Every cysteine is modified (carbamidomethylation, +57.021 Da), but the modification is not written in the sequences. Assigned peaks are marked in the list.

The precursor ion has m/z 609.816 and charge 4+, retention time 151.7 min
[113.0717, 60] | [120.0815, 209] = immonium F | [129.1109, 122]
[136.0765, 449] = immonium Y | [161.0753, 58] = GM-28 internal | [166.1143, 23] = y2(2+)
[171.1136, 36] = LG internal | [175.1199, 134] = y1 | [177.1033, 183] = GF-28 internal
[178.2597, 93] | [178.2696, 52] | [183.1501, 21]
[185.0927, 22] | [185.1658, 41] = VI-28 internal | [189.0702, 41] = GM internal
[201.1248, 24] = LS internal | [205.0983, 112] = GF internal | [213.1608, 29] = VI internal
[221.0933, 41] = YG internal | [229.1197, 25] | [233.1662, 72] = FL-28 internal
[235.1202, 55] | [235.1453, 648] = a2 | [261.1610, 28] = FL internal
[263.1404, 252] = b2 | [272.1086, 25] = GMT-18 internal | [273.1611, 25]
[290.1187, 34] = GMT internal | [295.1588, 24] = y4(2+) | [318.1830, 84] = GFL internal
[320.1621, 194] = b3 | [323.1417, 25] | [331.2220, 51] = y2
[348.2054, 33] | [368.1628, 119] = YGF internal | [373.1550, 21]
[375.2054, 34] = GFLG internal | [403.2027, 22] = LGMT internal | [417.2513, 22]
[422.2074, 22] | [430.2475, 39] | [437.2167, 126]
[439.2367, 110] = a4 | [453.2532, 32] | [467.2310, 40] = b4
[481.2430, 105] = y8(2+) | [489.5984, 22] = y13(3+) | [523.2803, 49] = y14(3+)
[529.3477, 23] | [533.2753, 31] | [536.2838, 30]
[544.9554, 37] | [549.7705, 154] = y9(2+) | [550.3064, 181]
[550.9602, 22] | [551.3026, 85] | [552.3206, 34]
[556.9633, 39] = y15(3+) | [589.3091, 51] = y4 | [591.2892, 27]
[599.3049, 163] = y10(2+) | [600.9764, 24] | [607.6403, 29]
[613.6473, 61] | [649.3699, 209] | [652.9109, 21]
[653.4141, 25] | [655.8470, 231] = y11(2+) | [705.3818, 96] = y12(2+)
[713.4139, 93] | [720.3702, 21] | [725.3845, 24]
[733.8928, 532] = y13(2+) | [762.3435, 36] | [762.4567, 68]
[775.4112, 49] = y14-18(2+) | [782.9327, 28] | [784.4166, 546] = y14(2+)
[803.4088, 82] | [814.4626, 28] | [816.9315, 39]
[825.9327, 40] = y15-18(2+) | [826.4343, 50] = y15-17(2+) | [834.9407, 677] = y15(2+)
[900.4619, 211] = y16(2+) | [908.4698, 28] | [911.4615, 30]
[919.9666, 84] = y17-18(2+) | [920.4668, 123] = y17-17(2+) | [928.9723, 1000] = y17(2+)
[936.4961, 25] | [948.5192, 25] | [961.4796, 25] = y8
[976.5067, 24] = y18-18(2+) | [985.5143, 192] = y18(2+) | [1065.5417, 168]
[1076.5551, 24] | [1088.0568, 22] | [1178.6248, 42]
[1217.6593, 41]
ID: VYGFLGMTTGVIVHGLSDEERR
Confidence in the match: very strong
Explained intensity: 75%
Protein's organism: Rhizobium etli
Observed mass: 2435.235 Da
Residues the ladder does not order: V1-Y2, G15-D18
Apparently also in the isolation window: YVPHLPTAGEIVLFDR, 3+, precursor 609.67. Ions: y3 437.22, y5 649.37, y6 762.46, b9 936.50, y8 948.52, b10 1065.54, b11 1178.62, y11 1217.66

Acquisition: Species of origin: Rhizobium etli CFN 42. Sample conditions: strain: CFN42; material: bacteroids from root nodules; setting: symbiosis with Phaseolus vulgaris; time: 18 days post-inoculation. Cleavage enzyme: trypsin. Instrument: LTQ, HCD.